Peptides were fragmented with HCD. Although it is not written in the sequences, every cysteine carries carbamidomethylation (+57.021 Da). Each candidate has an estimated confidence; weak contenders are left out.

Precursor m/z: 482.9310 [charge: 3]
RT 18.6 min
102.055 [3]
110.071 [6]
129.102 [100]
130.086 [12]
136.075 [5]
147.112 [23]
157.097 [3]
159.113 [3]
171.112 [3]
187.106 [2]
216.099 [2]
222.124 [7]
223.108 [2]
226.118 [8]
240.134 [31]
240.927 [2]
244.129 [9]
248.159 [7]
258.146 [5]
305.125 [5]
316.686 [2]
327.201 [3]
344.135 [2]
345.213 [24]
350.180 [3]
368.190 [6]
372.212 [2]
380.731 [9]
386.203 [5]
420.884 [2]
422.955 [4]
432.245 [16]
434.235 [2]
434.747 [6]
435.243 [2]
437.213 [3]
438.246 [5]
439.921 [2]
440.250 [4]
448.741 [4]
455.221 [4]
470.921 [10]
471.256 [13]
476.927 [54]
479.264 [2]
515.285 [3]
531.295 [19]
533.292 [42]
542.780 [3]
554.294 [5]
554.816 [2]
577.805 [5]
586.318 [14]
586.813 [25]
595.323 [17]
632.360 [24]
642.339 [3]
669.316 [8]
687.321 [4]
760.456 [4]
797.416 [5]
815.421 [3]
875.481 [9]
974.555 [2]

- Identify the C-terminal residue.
  Lysine, i.e. K.

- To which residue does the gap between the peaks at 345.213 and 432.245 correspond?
  The two peaks differ by 87.032; this matches serine (S), residue mass 87.032.

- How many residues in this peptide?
  13 residues in total.

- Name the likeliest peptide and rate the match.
  EKQSVDKVTSPTK 99%

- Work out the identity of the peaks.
  147.11 = y1 | 248.16 = y2 | 345.21 = y3 | 432.25 = y4 | 533.29 = y5 | 632.36 = y6 | 316.69 = y6^2 | 760.46 = y7 | 380.73 = y7^2 | 875.48 = y8 | 438.25 = y8^2 | 974.56 = y9 | 531.30 = y10^2 | 595.32 = y11^2 | 258.15 = b2 | 386.20 = b3 | 687.32 = b6 | 815.42 = b7 | 129.10 = y1-18 | 130.09 = y1-17 | 327.20 = y3-18 | 515.29 = y5-18 | 372.21 = y7-17^2 | 479.26 = y9-17^2 | 586.32 = y11-18^2 | 586.81 = y11-17^2 | 240.13 = b2-18 | 368.19 = b3-18 | 455.22 = b4-18 | 554.29 = b5-18 | 669.32 = b6-18 | 797.42 = b7-18 | 448.74 = b8-18^2 | 542.78 = b10-18^2 | 102.06 = a1 | 476.93 = prec-18^3 | 159.11 = SV-28 internal | 187.11 = SV internal | 216.10 = QS internal | 244.13 = DK internal